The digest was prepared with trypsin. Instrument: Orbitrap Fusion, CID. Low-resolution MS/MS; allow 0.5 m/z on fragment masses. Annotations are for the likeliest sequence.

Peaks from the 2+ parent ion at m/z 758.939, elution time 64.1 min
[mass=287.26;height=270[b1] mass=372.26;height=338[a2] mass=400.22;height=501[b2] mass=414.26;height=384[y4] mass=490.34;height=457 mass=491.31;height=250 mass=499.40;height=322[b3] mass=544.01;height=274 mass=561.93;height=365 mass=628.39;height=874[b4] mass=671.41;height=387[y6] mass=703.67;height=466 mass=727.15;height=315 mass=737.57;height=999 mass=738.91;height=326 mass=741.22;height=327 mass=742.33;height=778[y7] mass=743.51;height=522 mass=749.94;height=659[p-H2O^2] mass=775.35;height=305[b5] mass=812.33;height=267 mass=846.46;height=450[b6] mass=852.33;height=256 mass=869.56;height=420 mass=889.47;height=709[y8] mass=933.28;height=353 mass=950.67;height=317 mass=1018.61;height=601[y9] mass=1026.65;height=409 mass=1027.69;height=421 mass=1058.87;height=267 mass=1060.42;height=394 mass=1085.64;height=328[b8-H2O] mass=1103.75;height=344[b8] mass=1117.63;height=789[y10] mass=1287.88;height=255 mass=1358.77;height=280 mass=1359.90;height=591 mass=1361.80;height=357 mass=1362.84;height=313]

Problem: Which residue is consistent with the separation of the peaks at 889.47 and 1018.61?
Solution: The gap equals 129.14 and corresponds to glutamate (E), which has a residue mass of 129.04.

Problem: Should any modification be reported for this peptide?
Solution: Yes. Reportable: a TMT 6/10/11-plex tag on the N-terminus and acetylation on K8.

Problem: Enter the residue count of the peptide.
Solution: Residue count: 12.

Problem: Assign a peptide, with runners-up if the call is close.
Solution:
  [+229.1629]-GIVEFASK[+42.0106]PAAR, secure

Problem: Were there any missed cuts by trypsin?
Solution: The peptide contains none.

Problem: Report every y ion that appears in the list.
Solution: y4, y6, y7, y8, y9 and y10.